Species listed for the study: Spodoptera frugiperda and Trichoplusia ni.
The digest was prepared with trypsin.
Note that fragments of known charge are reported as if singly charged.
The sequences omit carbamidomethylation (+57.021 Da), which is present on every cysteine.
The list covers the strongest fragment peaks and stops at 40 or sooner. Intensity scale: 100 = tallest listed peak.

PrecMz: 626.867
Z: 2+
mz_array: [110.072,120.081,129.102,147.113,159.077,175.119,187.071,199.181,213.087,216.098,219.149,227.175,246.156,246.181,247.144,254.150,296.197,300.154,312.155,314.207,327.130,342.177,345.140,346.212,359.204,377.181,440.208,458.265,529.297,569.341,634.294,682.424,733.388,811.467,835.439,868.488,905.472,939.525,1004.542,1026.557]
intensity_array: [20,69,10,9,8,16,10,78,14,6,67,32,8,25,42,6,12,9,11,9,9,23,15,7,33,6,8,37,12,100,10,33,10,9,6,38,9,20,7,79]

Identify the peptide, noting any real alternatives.
LLSAGEIPIPSR
Confidence in the match: firm
Other candidates: n/a

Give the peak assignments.
- y1+, 175.12
- y3+, 359.20
- y5+, 569.34
- y6+, 682.42
- y7+, 811.47
- y8+, 868.49
- y9+, 939.53
- y10+, 1026.56
- b2+, 227.18
- b3+, 314.21
- y3-NH3+, 342.18
- b3-H2O+, 296.20
- a2+, 199.18
- int. SA, 159.08
- int. GE, 187.07
- int. SAG, 216.10
- int. GEI, 300.15
- int. SAGE, 345.14

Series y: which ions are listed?
y1, y3, y5, y6, y7, y8, y9 and y10.